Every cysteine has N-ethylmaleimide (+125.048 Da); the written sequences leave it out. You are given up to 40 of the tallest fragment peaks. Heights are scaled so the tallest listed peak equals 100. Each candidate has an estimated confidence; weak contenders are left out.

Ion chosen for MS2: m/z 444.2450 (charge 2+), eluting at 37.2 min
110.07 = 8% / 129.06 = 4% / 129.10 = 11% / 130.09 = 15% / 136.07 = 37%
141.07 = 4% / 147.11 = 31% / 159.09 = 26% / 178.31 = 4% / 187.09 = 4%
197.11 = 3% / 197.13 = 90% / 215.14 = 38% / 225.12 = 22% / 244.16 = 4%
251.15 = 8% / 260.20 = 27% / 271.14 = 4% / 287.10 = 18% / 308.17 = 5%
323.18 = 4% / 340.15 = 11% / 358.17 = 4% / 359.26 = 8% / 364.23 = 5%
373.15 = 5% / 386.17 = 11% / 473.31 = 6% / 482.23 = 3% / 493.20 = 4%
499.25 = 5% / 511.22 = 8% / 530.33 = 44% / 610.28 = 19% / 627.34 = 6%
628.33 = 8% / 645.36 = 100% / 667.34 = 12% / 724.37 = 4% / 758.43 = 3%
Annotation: 147.11 y1, 260.20 y2, 359.26 y3, 473.31 y4, 530.33 y5, 645.36 y6, 323.18 y6^2, 758.43 y7, 129.10 y1-H2O, 130.09 y1-NH3, 627.34 y6-H2O, 628.33 y6-NH3, 225.12 b2-H2O, 340.15 b3-H2O, 511.22 b5-H2O, 610.28 b6-H2O, 215.14 a2, 271.14 internal GNV, 287.10 internal DGN, 386.17 internal DGNV
Leading candidate: ELDGNVLK (0.99)
PTMs: none | Theoretical neutral mass: 886.4760 Da | Precursor error: -0.6 ppm | Intensity explained: 62% | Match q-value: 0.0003 | Measured neutral mass: 886.475 Da | Stretches of unproven order: none

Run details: The study covers Yarrowia lipolytica and Rhodotorula toruloides. Sample conditions: strain: IFO0880; material: cells; method: label-free data-dependent acquisition, Orbitrap Fusion Lumos. The digestion used trypsin. Fragmentation mode: HCD.